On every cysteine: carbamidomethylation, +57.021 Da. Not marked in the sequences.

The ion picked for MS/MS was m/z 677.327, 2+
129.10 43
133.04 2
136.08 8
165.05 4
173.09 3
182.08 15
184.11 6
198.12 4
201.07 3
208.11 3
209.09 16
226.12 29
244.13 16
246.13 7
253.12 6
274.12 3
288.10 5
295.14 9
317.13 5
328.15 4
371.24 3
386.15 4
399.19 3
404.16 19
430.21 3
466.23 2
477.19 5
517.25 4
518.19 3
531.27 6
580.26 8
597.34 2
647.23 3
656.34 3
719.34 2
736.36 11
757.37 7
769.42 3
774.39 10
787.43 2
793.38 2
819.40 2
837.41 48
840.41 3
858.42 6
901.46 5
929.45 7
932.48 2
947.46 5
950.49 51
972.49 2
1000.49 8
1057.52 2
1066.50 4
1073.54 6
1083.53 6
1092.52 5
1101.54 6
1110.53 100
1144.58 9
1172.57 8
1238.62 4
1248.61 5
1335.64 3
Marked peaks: 182.08 y1 +Y, 253.12 y2 +A, 580.26 y5 +PET, 736.36 y6 +R, 837.41 y7 +T, 950.49 y8 +I, 1110.53 y9 +C, 1238.62 y10 +K, 244.13 b2 +DK, 404.16 b3 +C, 517.25 b4 +I, 774.39 b6 +TR, 1000.49 b8 +PE, 1101.54 b9 +T, 1172.57 b10 +A, 719.34 y6-17, 819.40 y7-18, 932.48 y8-18, 1092.52 y9-18, 226.12 b2-18, 386.15 b3-18, 757.37 b6-17, 1083.53 b9-18, 972.49 a8, 1073.54 a9, 1144.58 a10, 173.09 internal TA, 246.13 internal CI-28, 274.12 internal CI, 328.15 internal PET, 371.24 internal ITR, 399.19 internal PETA, 531.27 internal CITR, 133.04 imm C(cam), 136.08 imm Y
Candidate peptides:
  DKCITRPETAY (0.99)
Elemental formula: C57H92N16O20S
Theoretical neutral mass: 1352.6395 Da
Explained intensity: 72%

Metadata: The biological material was derived from Caenorhabditis elegans. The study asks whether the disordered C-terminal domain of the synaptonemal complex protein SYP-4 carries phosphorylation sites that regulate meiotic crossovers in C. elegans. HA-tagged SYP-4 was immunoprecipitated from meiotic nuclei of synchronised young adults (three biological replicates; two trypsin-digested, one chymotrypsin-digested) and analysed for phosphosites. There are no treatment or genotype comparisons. Experimental condition: strain: syp-4::ha(ie29); gfp::cosa-1(meIs8); genotype: HA-tagged SYP-4, GFP-tagged COSA-1; material: meiotic nuclei from germline; time: young adult (48 hours after L1); medium: peptone-enriched nematode growth medium with E. coli OP50; treatment: bait: anti-HA antibody (SYP-4::HA); extract: anti-HA immunoprecipitation, in-gel digestion. Cleaved with chymotrypsin.